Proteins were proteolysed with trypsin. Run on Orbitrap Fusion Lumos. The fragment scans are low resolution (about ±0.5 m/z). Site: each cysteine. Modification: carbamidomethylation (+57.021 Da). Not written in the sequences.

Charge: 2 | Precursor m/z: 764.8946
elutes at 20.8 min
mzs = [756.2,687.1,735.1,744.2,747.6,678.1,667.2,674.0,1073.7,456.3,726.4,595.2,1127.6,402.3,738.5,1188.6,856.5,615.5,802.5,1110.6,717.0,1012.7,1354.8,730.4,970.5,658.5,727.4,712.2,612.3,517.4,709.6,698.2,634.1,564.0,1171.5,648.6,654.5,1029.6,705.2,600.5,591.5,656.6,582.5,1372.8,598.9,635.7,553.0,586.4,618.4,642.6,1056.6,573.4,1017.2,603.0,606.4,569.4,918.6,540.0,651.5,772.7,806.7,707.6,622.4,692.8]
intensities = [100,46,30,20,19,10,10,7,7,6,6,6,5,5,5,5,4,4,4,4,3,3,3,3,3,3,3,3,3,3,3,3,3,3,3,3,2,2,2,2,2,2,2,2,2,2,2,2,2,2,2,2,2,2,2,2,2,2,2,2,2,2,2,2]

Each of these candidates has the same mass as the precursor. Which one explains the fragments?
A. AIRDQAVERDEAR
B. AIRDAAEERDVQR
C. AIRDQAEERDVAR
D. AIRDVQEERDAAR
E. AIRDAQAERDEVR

AIRDAAEERDVQR, listed as B. Totals of matched b and y ions: 7 for A, 14 for B, 7 for C, 9 for D and 10 for E.

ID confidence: secure
Assigned peaks: 402.3 = y3 +VQR, 517.4 = y4 +D, 802.5 = y6 +ER, 1073.7 = y9 +AAE, 1188.6 = y10 +D, 456.3 = b4, 856.5 = b8, 1012.7 = b9 +R, 1127.6 = b10 +D, 1354.8 = b12 +VQ, 678.1 = b12++, 1056.6 = y9-NH3, 1110.6 = b10-NH3, 756.2 = prec-H2O++